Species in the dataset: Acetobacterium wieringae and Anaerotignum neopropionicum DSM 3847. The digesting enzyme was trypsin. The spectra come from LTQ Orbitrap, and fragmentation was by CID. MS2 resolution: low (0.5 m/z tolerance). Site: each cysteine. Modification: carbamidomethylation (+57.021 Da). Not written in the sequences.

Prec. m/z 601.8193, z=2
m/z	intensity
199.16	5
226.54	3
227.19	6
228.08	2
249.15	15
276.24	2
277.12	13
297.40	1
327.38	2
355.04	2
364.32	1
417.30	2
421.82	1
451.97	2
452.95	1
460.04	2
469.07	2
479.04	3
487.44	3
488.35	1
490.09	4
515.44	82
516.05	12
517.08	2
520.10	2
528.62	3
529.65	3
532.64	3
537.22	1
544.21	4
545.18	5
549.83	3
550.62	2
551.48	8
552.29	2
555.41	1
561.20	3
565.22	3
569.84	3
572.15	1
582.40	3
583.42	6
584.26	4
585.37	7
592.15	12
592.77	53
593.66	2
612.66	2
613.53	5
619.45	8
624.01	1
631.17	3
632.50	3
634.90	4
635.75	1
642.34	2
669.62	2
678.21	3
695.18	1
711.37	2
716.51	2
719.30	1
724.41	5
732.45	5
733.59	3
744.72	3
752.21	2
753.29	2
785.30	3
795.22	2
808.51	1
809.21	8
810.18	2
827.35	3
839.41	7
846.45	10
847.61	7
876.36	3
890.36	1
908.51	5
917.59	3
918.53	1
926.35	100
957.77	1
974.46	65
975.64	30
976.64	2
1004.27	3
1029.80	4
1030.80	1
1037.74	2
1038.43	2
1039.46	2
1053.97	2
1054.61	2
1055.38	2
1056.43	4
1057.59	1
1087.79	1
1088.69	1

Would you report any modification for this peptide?
None.

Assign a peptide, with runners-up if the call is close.
YLSDYTTLVK 99%

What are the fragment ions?
y5	561.20
y6	724.41
y7	839.41
y8	926.35
b2	277.12
b4	479.04
b5	642.34
b9	1056.43
y8-H2O	908.51
a2	249.15
prec-H2O^2	592.77
b9 iso1	1057.59